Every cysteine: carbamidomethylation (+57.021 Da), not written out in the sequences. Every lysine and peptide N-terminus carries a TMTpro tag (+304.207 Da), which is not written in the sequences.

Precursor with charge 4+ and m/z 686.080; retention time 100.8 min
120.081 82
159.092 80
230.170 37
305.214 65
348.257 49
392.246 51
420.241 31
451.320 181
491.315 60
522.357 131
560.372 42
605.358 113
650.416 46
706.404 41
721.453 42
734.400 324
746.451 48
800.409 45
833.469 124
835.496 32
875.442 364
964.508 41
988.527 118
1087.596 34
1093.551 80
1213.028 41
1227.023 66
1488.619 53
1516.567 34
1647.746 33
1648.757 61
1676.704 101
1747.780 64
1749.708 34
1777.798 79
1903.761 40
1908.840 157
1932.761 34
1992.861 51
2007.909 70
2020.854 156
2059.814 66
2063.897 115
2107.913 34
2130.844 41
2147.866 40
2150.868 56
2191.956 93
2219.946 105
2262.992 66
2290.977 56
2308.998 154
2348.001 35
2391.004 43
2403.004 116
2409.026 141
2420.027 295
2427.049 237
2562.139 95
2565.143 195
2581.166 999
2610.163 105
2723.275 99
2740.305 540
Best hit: not identified

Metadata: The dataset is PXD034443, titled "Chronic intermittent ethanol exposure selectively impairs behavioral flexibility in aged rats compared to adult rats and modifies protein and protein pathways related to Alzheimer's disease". Biological source: Rattus norvegicus. Recorded for this sample: material: hippocampus; time: aged (70 weeks old at start); tmt mix: ethanol gavage and water gavage rats; fraction: 19. Digestion was done with trypsin. Instrument for these spectra: Q Exactive HF.